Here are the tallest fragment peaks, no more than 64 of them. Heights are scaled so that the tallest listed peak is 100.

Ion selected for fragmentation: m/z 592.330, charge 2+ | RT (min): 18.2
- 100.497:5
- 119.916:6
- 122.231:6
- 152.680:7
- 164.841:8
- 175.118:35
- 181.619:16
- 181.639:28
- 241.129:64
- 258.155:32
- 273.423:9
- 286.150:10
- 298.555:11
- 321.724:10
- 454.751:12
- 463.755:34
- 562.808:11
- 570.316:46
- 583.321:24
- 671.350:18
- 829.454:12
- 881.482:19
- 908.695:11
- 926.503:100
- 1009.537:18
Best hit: TRPGTASPIQR (high)
Elemental formula: C49H86N18O16
Theoretical neutral mass: 1182.6469 Da
Backbone bonds with an ion: 5 of 10
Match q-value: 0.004
Specificity: one end was not made by the enzyme
Fragment matches: {"y1": 175.118, "b2-NH3": 241.129, "b2": 258.155, "y2-NH3": 286.150, "y9-H2O(2+)": 454.751, "y9(2+)": 463.755, "p-H2O(2+)": 583.321, "b7": 671.350, "y8": 829.454, "b9": 881.482, "y9": 926.503, "b10": 1009.537}

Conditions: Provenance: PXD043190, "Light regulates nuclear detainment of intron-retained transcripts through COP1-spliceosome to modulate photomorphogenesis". Species: Arabidopsis thaliana. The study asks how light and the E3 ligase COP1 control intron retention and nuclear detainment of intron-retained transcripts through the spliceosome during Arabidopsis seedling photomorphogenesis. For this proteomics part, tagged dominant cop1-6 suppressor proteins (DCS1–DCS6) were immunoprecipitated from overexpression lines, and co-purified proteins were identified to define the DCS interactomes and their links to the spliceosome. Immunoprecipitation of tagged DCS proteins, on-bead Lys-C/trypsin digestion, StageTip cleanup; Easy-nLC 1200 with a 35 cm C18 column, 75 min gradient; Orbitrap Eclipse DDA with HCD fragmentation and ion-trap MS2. The sample: genotype: DCS2 overexpression (YFP tag); treatment: immunoprecipitation bait DCS2 (YFP tag). The protease used was trypsin. Peptide fragmentation: HCD.